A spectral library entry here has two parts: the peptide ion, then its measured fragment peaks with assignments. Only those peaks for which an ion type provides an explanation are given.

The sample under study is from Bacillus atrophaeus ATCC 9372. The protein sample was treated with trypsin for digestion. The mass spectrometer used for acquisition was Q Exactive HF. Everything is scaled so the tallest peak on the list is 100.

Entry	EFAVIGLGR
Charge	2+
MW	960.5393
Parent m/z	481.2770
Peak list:
72.081=50 = imm(V)
84.045=6 = imm(E-18)
86.097=32 = imm(L/I)
120.081=16 = imm(F)
143.117=12 = internal AV-28
158.092=4 = y1-17
171.112=5 = internal AV
175.118=7 = y1
215.112=4 = y2-17
232.139=9 = y2
249.122=37 = a2
259.106=8 = b2-18
277.117=18 = b2
330.143=26 = b3-18
345.224=4 = y3
348.156=15 = b3
385.219=4 = y4-17
402.245=80 = y4
429.208=10 = b4-18
498.299=4 = y5-17
515.329=100 = y5
614.396=28 = y6
685.435=38 = y7
END
Chance of being right: 99%